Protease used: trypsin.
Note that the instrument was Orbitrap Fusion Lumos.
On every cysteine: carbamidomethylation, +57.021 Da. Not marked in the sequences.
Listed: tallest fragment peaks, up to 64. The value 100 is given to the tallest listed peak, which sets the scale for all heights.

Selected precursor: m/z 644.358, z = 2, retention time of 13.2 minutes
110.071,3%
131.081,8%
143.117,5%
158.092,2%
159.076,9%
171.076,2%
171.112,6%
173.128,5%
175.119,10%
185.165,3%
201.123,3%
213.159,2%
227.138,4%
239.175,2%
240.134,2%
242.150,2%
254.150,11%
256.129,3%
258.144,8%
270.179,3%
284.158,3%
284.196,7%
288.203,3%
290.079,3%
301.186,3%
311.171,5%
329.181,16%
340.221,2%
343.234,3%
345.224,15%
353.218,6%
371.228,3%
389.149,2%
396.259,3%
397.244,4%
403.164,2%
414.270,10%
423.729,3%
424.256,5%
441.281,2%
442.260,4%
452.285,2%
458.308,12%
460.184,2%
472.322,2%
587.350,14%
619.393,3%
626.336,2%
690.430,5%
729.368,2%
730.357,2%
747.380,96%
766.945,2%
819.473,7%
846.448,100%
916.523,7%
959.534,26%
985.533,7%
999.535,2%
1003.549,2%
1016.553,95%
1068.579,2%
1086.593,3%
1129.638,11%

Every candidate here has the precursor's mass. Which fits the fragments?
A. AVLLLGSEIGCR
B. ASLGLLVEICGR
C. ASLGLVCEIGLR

It's C: ASLGLVCEIGLR. b and y ions with a match: 3 for A, 9 for B and 14 for C.

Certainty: 99%
Peak labels: y1+ = 175.119, y2+ = 288.203, y3+ = 345.224, y4+ = 458.308, y5+ = 587.350, y6+ = 747.380, y7+ = 846.448, y7++ = 423.729, y8+ = 959.534, y9+ = 1016.553, y10+ = 1129.638, b2+ = 159.076, b4+ = 329.181, b5+ = 442.260, y1-NH3+ = 158.092, y4-NH3+ = 441.281, y6-H2O+ = 729.368, y6-NH3+ = 730.357, y9-NH3+ = 999.535, b3-H2O+ = 254.150, b4-H2O+ = 311.171, b5-H2O+ = 424.256, a2+ = 131.081, a4+ = 301.186, a5+ = 414.270, internal LG-CO = 143.117, internal LG = 171.112, internal SL-CO = 173.128, internal LV-CO = 185.165, internal SL = 201.123, internal LV = 213.159, internal SLG-H2O = 240.134, internal SLG = 258.144, internal GLV = 270.179, internal LGL = 284.196, internal CE = 290.079, internal SLGL = 371.228, internal VCE = 389.149, internal CEI = 403.164, internal CEIG = 460.184